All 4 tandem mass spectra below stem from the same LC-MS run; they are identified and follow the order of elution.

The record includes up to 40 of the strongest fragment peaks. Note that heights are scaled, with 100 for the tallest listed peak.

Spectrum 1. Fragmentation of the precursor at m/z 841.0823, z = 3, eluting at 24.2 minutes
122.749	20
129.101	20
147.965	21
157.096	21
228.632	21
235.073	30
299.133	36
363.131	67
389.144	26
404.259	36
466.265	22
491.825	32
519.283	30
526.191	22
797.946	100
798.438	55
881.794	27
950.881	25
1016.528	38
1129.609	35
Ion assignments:
797.946: y14^2
363.131: b3
1016.528: y8
404.259: y3
299.133: b3-64
1129.609: y9
519.283: y4
235.073: b2
526.191: b4
466.265: internal PPSLA
129.101: y1-18
Peptide call: M[+15.9949]SQYQADSPPSLALQQQIDRTK
Reliability: very likely, 90%
Alternatives: none
Monoisotopic mass: 2520.2279 Da; Backbone bonds with an ion: 8 of 21

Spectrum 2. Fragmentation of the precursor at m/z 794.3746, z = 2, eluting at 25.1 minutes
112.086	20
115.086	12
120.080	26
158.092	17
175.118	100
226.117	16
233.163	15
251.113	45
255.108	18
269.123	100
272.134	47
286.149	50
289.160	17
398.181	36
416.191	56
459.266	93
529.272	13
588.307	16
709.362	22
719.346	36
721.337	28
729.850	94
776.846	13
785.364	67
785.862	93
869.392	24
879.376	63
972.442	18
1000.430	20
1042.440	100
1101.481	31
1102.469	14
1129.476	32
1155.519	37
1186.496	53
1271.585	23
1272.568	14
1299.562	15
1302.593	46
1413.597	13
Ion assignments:
269.123: b2-17
1042.440: y8
175.118: y1
729.850: y11^2
785.862: prec-17^2
459.266: y4
785.364: prec-18^2
879.376: y7
416.191: b3-17
1186.496: b9
286.149: b2
272.134: y2-17
1302.593: y10
1155.519: y9
719.346: y6
1129.476: b8
1101.481: a8
721.337: y11-17^2
120.080: imm(F)
869.392: b6
709.362: b5
112.086: imm(R-17)
1000.430: b7
972.442: a7
289.160: y2
158.092: y1-17
588.307: y5
529.272: b4-17
Peptide call: ERFLYC[+57.0215]MEGINR
Reliability: near certain, 99%
Alternatives: none
Monoisotopic mass: 1586.7334 Da; Backbone bonds with an ion: 11 of 11

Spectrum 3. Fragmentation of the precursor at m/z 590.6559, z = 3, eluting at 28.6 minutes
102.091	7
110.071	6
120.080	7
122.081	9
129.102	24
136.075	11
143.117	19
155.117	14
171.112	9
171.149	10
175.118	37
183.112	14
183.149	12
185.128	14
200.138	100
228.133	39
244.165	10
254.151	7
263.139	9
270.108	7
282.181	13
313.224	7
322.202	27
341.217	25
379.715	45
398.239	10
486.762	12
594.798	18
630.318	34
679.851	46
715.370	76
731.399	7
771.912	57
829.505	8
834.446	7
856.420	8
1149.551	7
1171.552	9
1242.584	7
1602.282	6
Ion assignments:
200.138: a2
715.370: y14^2
771.912: y15^2
679.851: y13^2
379.715: y7^2
228.133: b2
175.118: y1
630.318: y12^2
322.202: y6^2
341.217: b3
143.117: internal AV-28
594.798: y11^2
185.128: internal LA
486.762: y9^2
171.112: internal AV
856.420: y8-17
313.224: a3
Peptide call: NLLAVASEVDDRGAAIR
Reliability: near certain, 99%
Alternatives: none
Monoisotopic mass: 1768.9432 Da; Backbone bonds with an ion: 9 of 16

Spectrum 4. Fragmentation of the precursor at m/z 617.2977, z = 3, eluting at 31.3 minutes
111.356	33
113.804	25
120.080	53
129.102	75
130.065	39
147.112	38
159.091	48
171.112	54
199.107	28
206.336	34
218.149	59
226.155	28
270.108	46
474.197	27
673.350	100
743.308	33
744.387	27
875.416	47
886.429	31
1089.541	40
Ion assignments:
673.350: y6
129.102: y1-18
218.149: y2
171.112: a2
120.080: imm(F)
159.091: imm(W)
270.108: internal PGD
147.112: y1
743.308: b7-18
199.107: b2
226.155: internal PK
474.197: internal PGDFG
744.387: y7
Peptide call: TPGDFGWTLMAPKDDAK
Reliability: very likely, 90%
Alternatives: none
Monoisotopic mass: 1848.8716 Da; Backbone bonds with an ion: 5 of 16

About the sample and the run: Sample origin: Phaeodactylum tricornutum CCAP 1055/1. Co-immunoprecipitation of Rubisco from the diatom Phaeodactylum tricornutum was used to identify Rubisco-interacting proteins that could scaffold the pyrenoid, leading to the linker protein PYCO1. Pull-downs with an anti-Rubisco large subunit antibody were done with or without prior in vivo crosslinking with DSP to capture transient interactions. The sample: strain: CCAP 1055/1; material: cells, soluble lysate fraction; extract: anti-Rubisco co-immunoprecipitation; treatment: DSP crosslinking. The proteins had been digested by trypsin. The spectra come from Q Exactive, and fragmentation was by HCD.